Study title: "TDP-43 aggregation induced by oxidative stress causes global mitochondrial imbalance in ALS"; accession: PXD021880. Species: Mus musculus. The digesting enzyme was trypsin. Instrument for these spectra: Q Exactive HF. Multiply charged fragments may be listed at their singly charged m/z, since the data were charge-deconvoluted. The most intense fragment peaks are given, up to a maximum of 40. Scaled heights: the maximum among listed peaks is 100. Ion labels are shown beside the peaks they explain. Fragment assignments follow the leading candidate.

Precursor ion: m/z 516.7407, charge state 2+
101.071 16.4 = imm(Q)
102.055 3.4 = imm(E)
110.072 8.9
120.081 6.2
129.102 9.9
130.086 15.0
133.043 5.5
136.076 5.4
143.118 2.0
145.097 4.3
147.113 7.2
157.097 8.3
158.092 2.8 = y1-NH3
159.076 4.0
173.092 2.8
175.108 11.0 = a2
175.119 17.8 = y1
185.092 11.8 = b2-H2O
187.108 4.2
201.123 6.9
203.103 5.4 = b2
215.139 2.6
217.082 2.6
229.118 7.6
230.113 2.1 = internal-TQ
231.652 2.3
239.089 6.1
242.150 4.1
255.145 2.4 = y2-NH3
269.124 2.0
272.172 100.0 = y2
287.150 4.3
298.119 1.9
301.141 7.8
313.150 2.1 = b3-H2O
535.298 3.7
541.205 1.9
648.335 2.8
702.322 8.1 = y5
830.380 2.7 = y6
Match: TTQWEDPR
How sure: 99%
Modified residues: none
Formula: C44H65N13O16
Bonds covered: 4 of 7
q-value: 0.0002
Order taken from the database: W4-D6